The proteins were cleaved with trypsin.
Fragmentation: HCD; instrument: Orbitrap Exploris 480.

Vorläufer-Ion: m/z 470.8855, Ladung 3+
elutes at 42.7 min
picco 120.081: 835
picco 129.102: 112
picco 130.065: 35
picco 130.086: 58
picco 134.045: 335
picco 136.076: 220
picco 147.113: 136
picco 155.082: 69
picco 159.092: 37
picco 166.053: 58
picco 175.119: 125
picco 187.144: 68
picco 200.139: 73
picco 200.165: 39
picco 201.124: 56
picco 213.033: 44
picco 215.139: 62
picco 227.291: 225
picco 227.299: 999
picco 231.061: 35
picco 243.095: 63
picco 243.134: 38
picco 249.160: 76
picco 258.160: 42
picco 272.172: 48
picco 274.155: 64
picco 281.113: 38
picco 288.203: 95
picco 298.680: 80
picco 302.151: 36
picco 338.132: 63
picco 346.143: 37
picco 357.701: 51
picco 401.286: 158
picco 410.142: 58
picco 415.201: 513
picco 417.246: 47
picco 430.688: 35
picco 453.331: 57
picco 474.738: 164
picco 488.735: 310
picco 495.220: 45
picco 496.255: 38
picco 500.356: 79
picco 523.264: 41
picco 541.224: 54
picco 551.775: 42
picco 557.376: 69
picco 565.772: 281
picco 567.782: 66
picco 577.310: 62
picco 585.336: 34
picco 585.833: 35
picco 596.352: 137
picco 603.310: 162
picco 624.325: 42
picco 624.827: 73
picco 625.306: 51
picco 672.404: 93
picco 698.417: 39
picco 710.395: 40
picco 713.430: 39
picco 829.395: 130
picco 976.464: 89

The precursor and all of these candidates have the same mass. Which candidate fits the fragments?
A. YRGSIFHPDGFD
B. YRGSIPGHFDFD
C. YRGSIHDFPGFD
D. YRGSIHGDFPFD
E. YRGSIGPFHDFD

Option C: YRGSIHDFPGFD. Ion types: b and y; matched: 5 for A, 4 for B, 9 for C, 4 for D and 4 for E.

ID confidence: very high
Peak annotations:
- immonium F, 120.081
- y1, 134.045
- immonium Y, 136.076
- y2, 281.113
- int FPG, 302.151
- y3, 338.132
- b7^2, 415.201
- b8^2, 488.735
- b10^2, 565.772
- b5, 577.310
- b7, 829.395
- b8, 976.464